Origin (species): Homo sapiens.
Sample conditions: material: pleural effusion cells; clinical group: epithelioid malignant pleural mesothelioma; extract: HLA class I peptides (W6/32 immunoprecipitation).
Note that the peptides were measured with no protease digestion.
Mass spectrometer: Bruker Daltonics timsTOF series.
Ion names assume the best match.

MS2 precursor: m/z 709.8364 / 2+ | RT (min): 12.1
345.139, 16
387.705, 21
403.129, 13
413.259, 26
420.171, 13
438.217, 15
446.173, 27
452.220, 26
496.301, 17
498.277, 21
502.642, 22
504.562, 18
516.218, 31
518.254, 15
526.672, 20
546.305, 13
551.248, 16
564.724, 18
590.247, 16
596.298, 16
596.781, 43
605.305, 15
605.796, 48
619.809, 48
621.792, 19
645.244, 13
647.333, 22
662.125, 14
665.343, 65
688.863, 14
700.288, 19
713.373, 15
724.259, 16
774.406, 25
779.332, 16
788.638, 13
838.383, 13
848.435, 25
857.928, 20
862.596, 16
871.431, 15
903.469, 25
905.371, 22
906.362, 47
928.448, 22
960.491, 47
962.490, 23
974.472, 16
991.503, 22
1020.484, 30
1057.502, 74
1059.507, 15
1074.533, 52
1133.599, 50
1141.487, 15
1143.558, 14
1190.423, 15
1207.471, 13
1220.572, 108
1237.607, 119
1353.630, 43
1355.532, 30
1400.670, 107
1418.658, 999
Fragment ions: 345.14: y2 | 516.22: y4 | 645.24: y5 | 905.37: y7 | 413.26: b3 | 774.41: b6 | 387.71: b6(2+) | 903.47: b7 | 452.22: b7(2+) | 960.49: b8 | 1074.53: b9 | 1237.61: b10 | 496.30: b4-H2O | 1057.50: b9-NH3 | 1220.57: b10-NH3 | 1418.66: precursor
Candidate peptides: {"RQKTPYEGNYY": 0.99}
Formula: C64H91N17O20; Share of listed intensity explained: 58%; Bonds covered: 7 of 10; From protein: Zinc finger protein 484 (ZNF484, Q5JVG2); Residues: 318-328; Precursor neutral mass: 1417.658 Da